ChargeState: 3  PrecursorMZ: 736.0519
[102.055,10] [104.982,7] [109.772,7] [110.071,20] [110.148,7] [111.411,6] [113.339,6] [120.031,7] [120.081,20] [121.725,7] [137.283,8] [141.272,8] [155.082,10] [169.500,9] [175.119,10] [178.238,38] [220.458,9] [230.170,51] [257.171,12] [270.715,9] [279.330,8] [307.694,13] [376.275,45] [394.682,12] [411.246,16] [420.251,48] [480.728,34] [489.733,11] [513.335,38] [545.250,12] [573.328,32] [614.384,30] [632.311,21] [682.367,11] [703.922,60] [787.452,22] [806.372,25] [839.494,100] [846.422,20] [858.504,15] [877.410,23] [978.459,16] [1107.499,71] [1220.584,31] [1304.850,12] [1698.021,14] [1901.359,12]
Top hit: (+229.16)-TEGDSSATELFPQTHK(+229.16) 99%
PTMs: a TMT 6/10/11-plex tag on the N-terminus and a TMT 6/10/11-plex tag on K16
Theoretical neutral mass: 2205.1319 Da
Precursor mass error: +0.9 ppm
Intensity explained: 59%
Bond coverage: 10 of 15
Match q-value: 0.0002
Protein's organism: Felis catus
Precursor neutral mass: 2205.134 Da
Order taken from the database: T1-D4, P12-Q13
Annotation: imm E 102.055 | imm H 110.071 | imm F 120.081 | cleaved tag 230.170 | y2^2 257.171 | y3^2 307.694 | y1 376.275 | y5-18^2 411.246 | y5^2 420.251 | y2 513.335 | y3 614.384 | b4 632.311 | b6 806.372 | y5 839.494 | b7 877.410 | b8 978.459 | b9 1107.499 | b10 1220.584

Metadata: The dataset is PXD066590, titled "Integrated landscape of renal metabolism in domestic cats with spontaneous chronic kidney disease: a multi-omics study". Origin (species): Felis catus. The sample: material: kidney medulla. For digestion, trypsin was used. Instrument used: Orbitrap Fusion Lumos.